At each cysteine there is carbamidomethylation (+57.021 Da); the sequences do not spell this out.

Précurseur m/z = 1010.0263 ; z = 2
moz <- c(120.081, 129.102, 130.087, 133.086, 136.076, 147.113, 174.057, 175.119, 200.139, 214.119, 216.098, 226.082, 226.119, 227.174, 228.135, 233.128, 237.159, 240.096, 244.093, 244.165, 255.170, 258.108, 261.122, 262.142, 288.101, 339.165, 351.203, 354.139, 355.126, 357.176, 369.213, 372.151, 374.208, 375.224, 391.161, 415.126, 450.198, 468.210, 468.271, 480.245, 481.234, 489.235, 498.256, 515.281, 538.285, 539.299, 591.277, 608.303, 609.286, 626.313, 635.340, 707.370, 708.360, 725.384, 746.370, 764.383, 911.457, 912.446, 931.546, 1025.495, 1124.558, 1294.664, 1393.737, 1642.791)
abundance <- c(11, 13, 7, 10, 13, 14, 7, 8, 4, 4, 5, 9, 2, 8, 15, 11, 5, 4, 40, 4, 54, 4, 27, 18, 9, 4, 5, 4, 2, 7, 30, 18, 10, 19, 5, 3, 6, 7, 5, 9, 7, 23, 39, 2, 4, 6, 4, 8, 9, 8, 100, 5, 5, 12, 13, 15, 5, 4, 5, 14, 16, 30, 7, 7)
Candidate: [+27.9949]-LLNEQVGIVNFEPYLDK 25%
Neutral mass: 2018.038 Da
Annotation:
147.113 → y1 +K
262.142 → y2 +D
375.224 → y3 +L
538.285 → y4 +Y
635.340 → y5 +P
764.383 → y6 +E
911.457 → y7 +F
1025.495 → y8 +N
1124.558 → y9 +V
1294.664 → y11 +GI
1393.737 → y12 +V
255.170 → b2 +[+27.9949]-LL
369.213 → b3 +N
498.256 → b4 +E
626.313 → b5 +Q
725.384 → b6 +V
129.102 → y1-H2O
130.087 → y1-NH3
746.370 → y6-H2O
237.159 → b2-H2O
351.203 → b3-H2O
480.245 → b4-H2O
481.234 → b4-NH3
608.303 → b5-H2O
609.286 → b5-NH3
707.370 → b6-H2O
708.360 → b6-NH3
227.174 → a2
200.139 → LN-CO internal
214.119 → VN internal
216.098 → NE-CO internal
226.082 → NE-H2O internal
228.135 → LN internal
233.128 → PY-CO internal
240.096 → EQ-H2O internal
244.093 → NE internal
258.108 → EQ internal
261.122 → PY internal
339.165 → LNE-H2O internal
354.139 → NEQ-H2O internal
357.176 → LNE internal
372.151 → NEQ internal
374.208 → PYL internal
391.161 → NFE internal
489.235 → PYLD internal
120.081 → F immonium
136.076 → Y immonium

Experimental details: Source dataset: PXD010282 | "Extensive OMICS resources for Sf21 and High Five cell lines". Organisms in this study: Spodoptera frugiperda and Trichoplusia ni. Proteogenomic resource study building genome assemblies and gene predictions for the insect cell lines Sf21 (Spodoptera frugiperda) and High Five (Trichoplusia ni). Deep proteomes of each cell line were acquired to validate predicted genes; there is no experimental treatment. Proteolysis: trypsin. These are deconvoluted peaks, so an ion of higher charge, the precursor included, can appear at its 1+ m/z.